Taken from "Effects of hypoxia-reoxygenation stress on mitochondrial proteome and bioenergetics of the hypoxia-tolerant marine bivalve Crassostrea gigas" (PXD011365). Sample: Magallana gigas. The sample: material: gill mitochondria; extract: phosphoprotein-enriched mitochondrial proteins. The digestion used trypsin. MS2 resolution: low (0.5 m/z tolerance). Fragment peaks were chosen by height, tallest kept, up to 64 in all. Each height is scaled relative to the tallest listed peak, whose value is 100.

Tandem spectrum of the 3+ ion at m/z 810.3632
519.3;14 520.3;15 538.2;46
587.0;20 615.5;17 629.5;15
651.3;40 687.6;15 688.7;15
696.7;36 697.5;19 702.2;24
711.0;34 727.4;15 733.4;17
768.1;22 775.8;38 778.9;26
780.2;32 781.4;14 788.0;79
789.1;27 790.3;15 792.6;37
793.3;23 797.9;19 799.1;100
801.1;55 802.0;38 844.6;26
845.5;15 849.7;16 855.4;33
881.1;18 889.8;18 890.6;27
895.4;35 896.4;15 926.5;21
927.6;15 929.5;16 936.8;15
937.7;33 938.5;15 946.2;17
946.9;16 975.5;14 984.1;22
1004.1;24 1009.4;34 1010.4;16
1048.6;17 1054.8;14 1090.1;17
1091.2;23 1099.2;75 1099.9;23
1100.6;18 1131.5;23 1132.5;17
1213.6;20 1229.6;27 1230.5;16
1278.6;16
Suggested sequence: TMTEAAHIPTFGYNDEIDM(+15.99)TR
P(correct): 99%
PTMs: oxidation on M19
Calculated monoisotopic mass: 2428.0675 Da
Precursor mass error: +0.1 ppm
Backbone bonds with an ion: 13 of 20
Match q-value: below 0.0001
Order not fixed by the main ion series: T1-M2, A5-H7, P9-F11, M19-R21
Ions assigned:
519.3;14[?] 520.3;15[?] 538.2;46[y4]
587.0;20[?] 615.5;17[y10²⁺] 629.5;15[b12²⁺]
651.3;40[y5] 687.6;15[?] 688.7;15[?]
696.7;36[?] 697.5;19[?] 702.2;24[?]
711.0;34[b13²⁺] 727.4;15[?] 733.4;17[?]
768.1;22[b14²⁺] 775.8;38[?] 778.9;26[?]
780.2;32[y6] 781.4;14[?] 788.0;79[y13²⁺]
789.1;27[?] 790.3;15[?] 792.6;37[?]
793.3;23[?] 797.9;19[?] 799.1;100[?]
801.1;55[?] 802.0;38[?] 844.6;26[y14²⁺]
845.5;15[?] 849.7;16[?] 855.4;33[b8]
881.1;18[b16-H2O²⁺] 889.8;18[b16²⁺] 890.6;27[?]
895.4;35[y7] 896.4;15[y7 M+1] 926.5;21[?]
927.6;15[?] 929.5;16[?] 936.8;15[?]
937.7;33[?] 938.5;15[?] 946.2;17[?]
946.9;16[?] 975.5;14[?] 984.1;22[y17²⁺]
1004.1;24[b18²⁺] 1009.4;34[y8] 1010.4;16[y8 M+1]
1048.6;17[y18²⁺] 1054.8;14[?] 1090.1;17[?]
1091.2;23[?] 1099.2;75[y19²⁺] 1099.9;23[?]
1100.6;18[?] 1131.5;23[?] 1132.5;17[?]
1213.6;20[?] 1229.6;27[y10] 1230.5;16[y10 M+1]
1278.6;16[?]